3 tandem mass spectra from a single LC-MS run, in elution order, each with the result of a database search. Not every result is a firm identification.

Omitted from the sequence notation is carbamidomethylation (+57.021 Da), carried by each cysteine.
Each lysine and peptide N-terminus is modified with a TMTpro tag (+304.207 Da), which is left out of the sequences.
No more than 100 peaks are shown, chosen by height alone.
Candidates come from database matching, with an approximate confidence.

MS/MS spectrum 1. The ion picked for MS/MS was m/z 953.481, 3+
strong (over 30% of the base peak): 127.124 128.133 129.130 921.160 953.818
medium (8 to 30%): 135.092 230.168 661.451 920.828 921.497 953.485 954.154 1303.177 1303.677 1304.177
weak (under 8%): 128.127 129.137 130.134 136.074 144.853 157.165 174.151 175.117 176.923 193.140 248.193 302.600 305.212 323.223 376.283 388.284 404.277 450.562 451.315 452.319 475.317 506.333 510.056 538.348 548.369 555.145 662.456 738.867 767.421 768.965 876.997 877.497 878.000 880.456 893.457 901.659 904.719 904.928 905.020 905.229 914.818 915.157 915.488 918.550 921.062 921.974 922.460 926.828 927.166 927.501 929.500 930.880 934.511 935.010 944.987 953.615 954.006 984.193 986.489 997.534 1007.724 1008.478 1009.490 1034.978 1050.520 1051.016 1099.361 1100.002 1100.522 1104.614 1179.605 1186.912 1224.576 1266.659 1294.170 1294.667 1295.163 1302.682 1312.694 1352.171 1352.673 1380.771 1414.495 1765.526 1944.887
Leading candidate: VAYEGS[+79.9663]DSEKGEGAEPLK
Match probability: 98%
Modifications: phosphorylation on S6
Theoretical neutral mass: 2857.4568 Da
Peak identities: 127.124: reporter | 128.127: reporter | 128.133: reporter | 129.130: reporter | 129.137: reporter | 130.134: reporter | 136.074: imm Y | 305.212: cleaved tag | 376.283: a1 | 404.277: b1 | 451.315: y1 | 452.319: y1 M+1 | 475.317: b2 | 661.451: y3 | 662.456: y3 M+1 | 767.421: b4 | 768.965: y9^2+ | 876.997: y11^2+ | 877.497: y11^2+ M+1 | 878.000: y11^2+ M+2 | 893.457: b6-H3PO4 | 918.550: y6 | 920.828: precursor-H3PO4^3+ | 921.160: precursor-H3PO4^3+ M+1 | 921.497: precursor-H3PO4^3+ M+2 | 921.974: b12-H3PO4^2+ | 934.511: y12^2+ | 935.010: y12^2+ M+1 | 953.485: precursor^3+ | 953.818: precursor^3+ M+1 | 954.154: precursor^3+ M+2 | 997.534: y14-H3PO4^2+ | 1009.490: y13-NH3^2+ | 1034.978: b14^2+ | 1050.520: b15-H3PO4^2+ | 1104.614: y8

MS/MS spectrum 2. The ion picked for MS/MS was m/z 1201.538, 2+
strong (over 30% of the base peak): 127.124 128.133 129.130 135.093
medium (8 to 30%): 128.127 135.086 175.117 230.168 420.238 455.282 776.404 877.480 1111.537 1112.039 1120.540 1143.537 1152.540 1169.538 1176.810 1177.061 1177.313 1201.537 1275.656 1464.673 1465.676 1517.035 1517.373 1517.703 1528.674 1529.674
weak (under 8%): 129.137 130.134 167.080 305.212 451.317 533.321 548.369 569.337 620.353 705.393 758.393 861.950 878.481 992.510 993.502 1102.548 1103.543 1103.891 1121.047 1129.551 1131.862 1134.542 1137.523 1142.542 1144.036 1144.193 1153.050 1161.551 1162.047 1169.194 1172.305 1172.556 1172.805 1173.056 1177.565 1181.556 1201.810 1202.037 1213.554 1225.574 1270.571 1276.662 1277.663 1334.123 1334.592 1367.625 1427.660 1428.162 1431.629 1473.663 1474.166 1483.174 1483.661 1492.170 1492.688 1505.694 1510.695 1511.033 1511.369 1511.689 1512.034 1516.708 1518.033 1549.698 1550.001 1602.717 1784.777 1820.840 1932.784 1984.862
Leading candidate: DLSSS[+79.9663]PPGPYGQEM[+15.9949]YAFR
Match probability: 60%
Runners-up: DLSS[+79.9663]SPPGPYGQEM[+15.9949]YAFR - 30%
Peak identities (best match): 127.124: reporter | 128.127: reporter | 128.133: reporter | 129.130: reporter | 129.137: reporter | 130.134: reporter | 175.117: y1 | 305.212: cleaved tag | 420.238: b1 | 533.321: b2 | 620.353: b3 | 776.404: b5-H3PO4 | 1152.540: precursor-H3PO4^2+ | 1153.050: precursor-H3PO4^2+ M+1 | 1169.538: precursor-CH4SO^2+ | 1201.537: precursor^2+ | 1202.037: precursor^2+ M+1 | 1213.554: y10-CH4SO | 1270.571: y11-CH4SO | 1334.592: y11 | 1367.625: b10-H2O | 1431.629: y12 | 1464.673: y13-CH4SO | 1465.676: y13-CH4SO M+1 | 1528.674: y13 | 1529.674: y13 M+1

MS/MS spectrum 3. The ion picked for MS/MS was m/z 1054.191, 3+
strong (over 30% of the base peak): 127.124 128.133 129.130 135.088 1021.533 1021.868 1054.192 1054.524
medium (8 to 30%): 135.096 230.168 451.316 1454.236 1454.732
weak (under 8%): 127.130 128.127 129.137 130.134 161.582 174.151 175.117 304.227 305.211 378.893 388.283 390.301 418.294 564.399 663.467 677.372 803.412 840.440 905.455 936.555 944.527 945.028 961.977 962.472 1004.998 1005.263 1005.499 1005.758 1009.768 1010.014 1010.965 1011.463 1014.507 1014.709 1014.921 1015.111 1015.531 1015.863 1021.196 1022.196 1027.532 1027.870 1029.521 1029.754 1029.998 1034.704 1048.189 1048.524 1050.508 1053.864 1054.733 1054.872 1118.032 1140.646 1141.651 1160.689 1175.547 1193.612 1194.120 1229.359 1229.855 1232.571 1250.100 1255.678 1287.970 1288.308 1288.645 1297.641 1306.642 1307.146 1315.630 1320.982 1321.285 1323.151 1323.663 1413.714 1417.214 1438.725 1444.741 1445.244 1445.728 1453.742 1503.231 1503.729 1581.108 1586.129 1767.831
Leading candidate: IGSDGS[+79.9663]QEDAKEDGFGSEVIK
Match probability: 99%
Modifications: phosphorylation on S6
Theoretical neutral mass: 3159.5795 Da
Peak identities: 127.124: reporter | 127.130: reporter | 128.127: reporter | 128.133: reporter | 129.130: reporter | 129.137: reporter | 130.134: reporter | 305.211: cleaved tag | 390.301: a1 | 418.294: b1 | 451.316: y1 | 564.399: y2 | 663.467: y3 | 677.372: b4 | 803.412: b6-H3PO4 | 936.555: y6 | 944.527: y12^2+ | 945.028: y12^2+ M+1 | 961.977: b13-H3PO4^2+ | 962.472: b13-H3PO4^2+ M+1 | 1010.965: b13^2+ | 1011.463: b13^2+ M+1 | 1021.533: precursor-H3PO4^3+ | 1021.868: precursor-H3PO4^3+ M+1 | 1022.196: precursor-H3PO4^3+ M+2 | 1048.189: precursor-H2O^3+ | 1048.524: precursor-H2O^3+ M+1 | 1054.192: precursor^3+ | 1054.524: precursor^3+ M+1 | 1140.646: y8 | 1141.651: y8 M+1 | 1175.547: b9-H3PO4 | 1193.612: y17-H3PO4^2+ | 1194.120: y17-H3PO4^2+ M+1 | 1250.100: b19-H3PO4^2+ | 1255.678: y9 | 1306.642: b20-H3PO4^2+ | 1307.146: b20-H3PO4^2+ M+1 | 1323.151: y20-H3PO4^2+ | 1323.663: y20-H3PO4^2+ M+1

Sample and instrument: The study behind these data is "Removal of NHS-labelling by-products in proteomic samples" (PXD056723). Organisms in this study: Homo sapiens and Bos taurus. The study develops a post-labelling treatment to reverse over-labelling of serine, threonine and tyrosine residues by NHS-ester isobaric (TMT) reagents, aiming to improve identification and quantitation. A BSA/casein digest was treated with methanol, ammonium hydroxide, hydroxylamine or methylamine, and TMTpro-labelled Expi293 human cell peptides were quenched with Tris, hydroxylamine or methylamine, then pooled and phospho-enriched to test compatibility with phosphopeptides. Sample conditions: strain: Expi293; material: cell line tryptic peptides; treatment: pooled quench conditions; extract: phosphopeptide enriched (Zr IMAC); pooled channels: Tris, hydroxylamine, methylamine quench. Proteins were cut into peptides with trypsin. Peptides were fragmented with HCD and the spectra were recorded on Orbitrap Ascend.